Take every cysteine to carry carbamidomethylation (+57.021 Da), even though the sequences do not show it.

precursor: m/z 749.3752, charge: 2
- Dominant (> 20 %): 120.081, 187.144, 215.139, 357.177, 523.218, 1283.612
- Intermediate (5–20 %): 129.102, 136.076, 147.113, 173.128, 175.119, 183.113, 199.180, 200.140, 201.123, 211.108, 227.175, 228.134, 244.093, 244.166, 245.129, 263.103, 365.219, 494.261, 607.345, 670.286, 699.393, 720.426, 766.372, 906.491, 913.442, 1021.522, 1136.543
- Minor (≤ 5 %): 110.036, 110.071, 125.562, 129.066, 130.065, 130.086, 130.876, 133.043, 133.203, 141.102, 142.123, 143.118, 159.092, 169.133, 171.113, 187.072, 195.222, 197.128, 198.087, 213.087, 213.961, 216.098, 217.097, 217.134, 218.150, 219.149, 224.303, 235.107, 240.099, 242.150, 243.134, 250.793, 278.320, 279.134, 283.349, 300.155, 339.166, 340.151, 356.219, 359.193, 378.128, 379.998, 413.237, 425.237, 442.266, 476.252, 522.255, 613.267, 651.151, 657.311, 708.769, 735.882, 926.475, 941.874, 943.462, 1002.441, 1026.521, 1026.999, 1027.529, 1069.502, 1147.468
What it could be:
  TIFDDGELLEFAK - high
Mods: none; Mass error: -2.7 ppm; Share of listed intensity explained: 51%; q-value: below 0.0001; Organism: Dicentrarchus labrax; Precursor neutral mass: 1496.736 Da; Order not shown by the fragments: T1-I2
Ions assigned:
m/z 120.081: immonium F
m/z 129.102: y1-H2O
m/z 130.086: y1-NH3
m/z 147.113: y1
m/z 187.072: GE internal
m/z 187.144: a2
m/z 197.128: b2-H2O
m/z 199.180: LL-CO internal
m/z 200.140: y2-H2O
m/z 201.123: y2-NH3
m/z 215.139: b2
m/z 218.150: y2
m/z 227.175: LL internal
m/z 235.107: FD-CO internal
m/z 243.134: EL internal
m/z 263.103: FD internal
m/z 300.155: GEL internal
m/z 356.219: ELL internal
m/z 365.219: y3
m/z 378.128: FDD internal
m/z 413.237: GELL internal
m/z 425.237: y7++
m/z 476.252: y4-H2O
m/z 494.261: y4
m/z 607.345: y5
m/z 720.426: y6
m/z 906.491: y8
m/z 1021.522: y9
m/z 1136.543: y10
m/z 1283.612: y11

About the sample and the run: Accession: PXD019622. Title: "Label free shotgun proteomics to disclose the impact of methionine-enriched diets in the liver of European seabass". Organism: Dicentrarchus labrax. Conditions of this sample: material: liver; time: 85 days of feeding. Digest: trypsin. MS used: Q Exactive.